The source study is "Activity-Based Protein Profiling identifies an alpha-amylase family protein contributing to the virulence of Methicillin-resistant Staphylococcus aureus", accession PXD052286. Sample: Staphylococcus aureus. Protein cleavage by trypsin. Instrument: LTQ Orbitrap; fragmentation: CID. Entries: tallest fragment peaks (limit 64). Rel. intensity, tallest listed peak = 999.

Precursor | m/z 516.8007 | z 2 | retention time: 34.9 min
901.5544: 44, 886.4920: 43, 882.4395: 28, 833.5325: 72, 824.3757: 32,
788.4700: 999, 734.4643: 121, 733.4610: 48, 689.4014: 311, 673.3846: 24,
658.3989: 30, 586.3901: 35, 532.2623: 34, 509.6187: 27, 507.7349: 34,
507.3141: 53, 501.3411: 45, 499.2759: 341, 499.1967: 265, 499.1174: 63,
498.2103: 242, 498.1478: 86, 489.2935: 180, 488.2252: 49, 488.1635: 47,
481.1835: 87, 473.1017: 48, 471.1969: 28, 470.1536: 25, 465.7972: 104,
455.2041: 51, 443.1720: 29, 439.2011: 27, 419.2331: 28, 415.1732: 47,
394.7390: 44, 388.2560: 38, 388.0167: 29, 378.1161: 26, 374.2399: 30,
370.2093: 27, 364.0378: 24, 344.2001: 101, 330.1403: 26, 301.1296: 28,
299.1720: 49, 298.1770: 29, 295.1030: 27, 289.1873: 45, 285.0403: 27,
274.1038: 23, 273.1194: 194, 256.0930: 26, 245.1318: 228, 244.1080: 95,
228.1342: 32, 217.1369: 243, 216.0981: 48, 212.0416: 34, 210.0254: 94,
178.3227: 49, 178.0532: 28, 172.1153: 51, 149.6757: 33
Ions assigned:
217.1369 a2
245.1318 b2
344.2001 b3
388.2560 y4
394.7390 y8++
501.3411 y5
532.2623 b5
689.4014 y7
788.4700 y8
886.4920 b9
901.5544 y9
Match: MIVGMIGAIK
Match confidence: secure
Modifications: none
Formula: C46H85N11O11S2
Calculated monoisotopic mass: 1031.5871 Da
Error: -0.3 ppm
Bond coverage: 6 of 9
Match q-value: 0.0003
Observed mass: 1031.587 Da
Specificity: one end was not made by the enzyme